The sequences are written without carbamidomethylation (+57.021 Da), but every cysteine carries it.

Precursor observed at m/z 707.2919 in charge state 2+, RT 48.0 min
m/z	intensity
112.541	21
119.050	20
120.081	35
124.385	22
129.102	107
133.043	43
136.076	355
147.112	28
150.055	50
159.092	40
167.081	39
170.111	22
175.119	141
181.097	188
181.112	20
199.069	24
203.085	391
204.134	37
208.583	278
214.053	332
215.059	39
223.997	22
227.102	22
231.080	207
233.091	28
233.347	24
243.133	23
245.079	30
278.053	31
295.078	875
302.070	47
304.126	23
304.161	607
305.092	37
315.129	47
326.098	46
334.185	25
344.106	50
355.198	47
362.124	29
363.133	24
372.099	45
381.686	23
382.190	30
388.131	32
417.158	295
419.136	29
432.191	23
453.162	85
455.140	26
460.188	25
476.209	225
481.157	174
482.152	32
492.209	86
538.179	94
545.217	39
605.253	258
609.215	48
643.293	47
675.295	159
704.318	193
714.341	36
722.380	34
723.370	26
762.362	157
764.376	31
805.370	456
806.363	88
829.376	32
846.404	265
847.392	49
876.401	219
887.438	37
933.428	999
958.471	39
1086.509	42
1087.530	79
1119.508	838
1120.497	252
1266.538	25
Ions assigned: {"159.092": "imm W", "175.119": "y1", "231.080": "b2-64", "245.079": "int DE", "295.078": "b2", "304.161": "y2", "417.158": "b3-64", "453.162": "a3", "476.209": "y4", "481.157": "b3", "538.179": "b4", "545.217": "b5-64", "605.253": "y5", "609.215": "b5", "675.295": "precursor-64(2+)", "704.318": "y6", "805.370": "y7", "876.401": "y8", "933.428": "y9", "1119.508": "y10", "1266.538": "y11"}
Putative IDs: {"M(ox)M(ox)WGATVEGDER": "99%"}
Formula: C57H88N16O22S2
Monoisotopic mass: 1412.5701 Da
Explained intensity: 59%
Bond coverage: 10 of 11
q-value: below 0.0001

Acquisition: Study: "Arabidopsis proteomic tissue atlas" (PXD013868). In terms of species, the sample is from Arabidopsis thaliana. Recorded for this sample: strain: Columbia-0; genotype: wild type. Digestion protease: trypsin. Acquired on Q Exactive HF with HCD.